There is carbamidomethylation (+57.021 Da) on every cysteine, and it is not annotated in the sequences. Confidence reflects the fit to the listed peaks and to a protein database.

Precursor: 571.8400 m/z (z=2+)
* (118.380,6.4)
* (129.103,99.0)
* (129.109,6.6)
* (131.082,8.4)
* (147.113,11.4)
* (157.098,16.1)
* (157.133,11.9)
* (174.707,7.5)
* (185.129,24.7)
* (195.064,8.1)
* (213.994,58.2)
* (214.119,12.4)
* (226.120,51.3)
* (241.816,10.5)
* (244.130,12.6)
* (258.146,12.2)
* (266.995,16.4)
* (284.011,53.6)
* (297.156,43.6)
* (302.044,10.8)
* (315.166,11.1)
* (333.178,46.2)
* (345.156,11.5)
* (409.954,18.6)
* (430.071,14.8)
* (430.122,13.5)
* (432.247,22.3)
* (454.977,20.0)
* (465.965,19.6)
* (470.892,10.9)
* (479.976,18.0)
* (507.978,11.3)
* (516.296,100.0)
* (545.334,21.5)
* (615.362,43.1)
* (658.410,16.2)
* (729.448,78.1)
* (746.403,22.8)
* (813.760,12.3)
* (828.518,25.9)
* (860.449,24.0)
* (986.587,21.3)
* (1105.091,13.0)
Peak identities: 129.10 -> a(2), 147.11 -> y(1), 157.10 -> b(2), 157.13 -> internal AL-CO, 185.13 -> internal AL, 226.12 -> b(3)-H2O, 244.13 -> b(3), 258.15 -> y(2)-H2O, 297.16 -> b(4)-H2O, 315.17 -> b(4), 333.18 -> y(3), 432.25 -> y(4), 545.33 -> y(5), 658.41 -> y(6), 729.45 -> y(7), 828.52 -> y(8), 986.59 -> y(10)
Candidate: GVSAVALLVGEK, 0.90
Theoretical neutral mass: 1141.6707 Da
Precursor error: -4.6 ppm
Intensity explained: 49%
Bond coverage: 9 of 11
Source protein: Splicing factor C9orf78 (C9orf78, Q9NZ63)
Position in protein: 46-57
Observed mass: 1141.665 Da
Stretches of unproven order: G1-V2, G10-E11

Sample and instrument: Taxon: Homo sapiens. Fragmentation method: HCD.